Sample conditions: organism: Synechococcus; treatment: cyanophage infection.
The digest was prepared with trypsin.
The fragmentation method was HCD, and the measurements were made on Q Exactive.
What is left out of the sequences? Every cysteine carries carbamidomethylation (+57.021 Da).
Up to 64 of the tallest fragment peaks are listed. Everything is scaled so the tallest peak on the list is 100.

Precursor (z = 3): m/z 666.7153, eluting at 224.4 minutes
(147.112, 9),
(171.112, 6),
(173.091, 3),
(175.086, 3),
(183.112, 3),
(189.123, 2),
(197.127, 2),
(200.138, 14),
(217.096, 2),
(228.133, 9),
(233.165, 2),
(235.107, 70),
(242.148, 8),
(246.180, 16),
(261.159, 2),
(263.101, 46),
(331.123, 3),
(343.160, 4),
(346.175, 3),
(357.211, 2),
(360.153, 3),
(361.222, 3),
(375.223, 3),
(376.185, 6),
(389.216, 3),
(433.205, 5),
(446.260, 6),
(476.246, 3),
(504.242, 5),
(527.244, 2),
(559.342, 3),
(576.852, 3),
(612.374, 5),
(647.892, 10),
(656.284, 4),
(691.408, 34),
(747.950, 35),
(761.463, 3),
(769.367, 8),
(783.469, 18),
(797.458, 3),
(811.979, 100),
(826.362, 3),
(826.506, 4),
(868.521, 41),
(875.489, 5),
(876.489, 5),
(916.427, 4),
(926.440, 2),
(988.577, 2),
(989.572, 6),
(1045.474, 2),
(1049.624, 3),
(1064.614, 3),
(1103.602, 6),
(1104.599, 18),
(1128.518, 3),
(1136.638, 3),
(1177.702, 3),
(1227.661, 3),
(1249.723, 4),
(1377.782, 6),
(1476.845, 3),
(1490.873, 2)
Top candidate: DFLGALSAAAVRPAVIAEVK
Chance of being right: 0.99
Chemical formula: C91H152N24O26 | Intensity explained: 73% | Bond coverage: 14 of 19 | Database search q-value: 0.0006 | Precursor neutral mass: 1997.124 Da
Labelled peaks: 147.112 (y1), 246.180 (y2), 375.223 (y3), 446.260 (y4), 559.342 (y5), 826.506 (y8), 576.852 (y11++), 612.374 (y12++), 647.892 (y13++), 691.408 (y14++), 747.950 (y15++), 783.469 (y16++), 811.979 (y17++), 868.521 (y18++), 263.101 (b2), 376.185 (b3), 433.205 (b4), 504.242 (b5), 357.211 (y3-H2O), 235.107 (a2), 476.246 (a5), 171.112 (int. LG), 233.165 (int. FL-CO), 242.148 (int. LGA), 261.159 (int. FL), 389.216 (int. FLGA)